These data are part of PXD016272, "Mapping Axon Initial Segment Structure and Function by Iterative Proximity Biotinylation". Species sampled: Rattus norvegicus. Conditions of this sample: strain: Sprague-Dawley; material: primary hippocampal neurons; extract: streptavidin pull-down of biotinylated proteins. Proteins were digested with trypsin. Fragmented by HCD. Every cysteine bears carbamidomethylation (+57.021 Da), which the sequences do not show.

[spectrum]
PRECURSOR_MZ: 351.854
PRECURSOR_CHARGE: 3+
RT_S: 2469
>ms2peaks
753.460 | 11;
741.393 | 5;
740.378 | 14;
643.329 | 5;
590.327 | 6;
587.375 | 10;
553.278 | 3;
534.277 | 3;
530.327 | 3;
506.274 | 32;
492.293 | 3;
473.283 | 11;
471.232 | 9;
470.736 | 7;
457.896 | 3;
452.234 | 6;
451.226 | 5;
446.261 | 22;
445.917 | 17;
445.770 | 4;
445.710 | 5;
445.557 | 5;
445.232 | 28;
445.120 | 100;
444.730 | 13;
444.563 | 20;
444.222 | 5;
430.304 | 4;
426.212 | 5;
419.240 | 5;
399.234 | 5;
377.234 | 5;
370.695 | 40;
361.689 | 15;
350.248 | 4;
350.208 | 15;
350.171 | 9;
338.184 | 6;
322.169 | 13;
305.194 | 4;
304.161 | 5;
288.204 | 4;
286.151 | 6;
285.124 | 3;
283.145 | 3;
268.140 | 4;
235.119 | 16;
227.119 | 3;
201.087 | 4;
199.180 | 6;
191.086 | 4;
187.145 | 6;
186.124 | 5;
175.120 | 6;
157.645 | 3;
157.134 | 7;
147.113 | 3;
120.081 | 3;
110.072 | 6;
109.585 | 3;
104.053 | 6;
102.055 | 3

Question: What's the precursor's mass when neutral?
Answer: 1052.540 Da, found by subtracting 1.00728 from the m/z and multiplying the difference by 3.

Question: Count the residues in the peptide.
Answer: The peptide is 9 residues long.

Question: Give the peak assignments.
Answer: 175.120 = y1 +R, 419.240 = y3 +PF, 506.274 = y4 +S, 643.329 = y5 +H, 322.169 = y5^2, 740.378 = y6 +P, 370.695 = y6^2, 470.736 = y8^2 +AE, 361.689 = y6-H2O^2, 426.212 = y7-H2O^2, 157.134 = a2, 102.055 = Imm-E, 110.072 = Imm-H, 120.081 = Imm-F

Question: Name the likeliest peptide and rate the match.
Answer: LAEPHSPFR
Chance of being right: 99%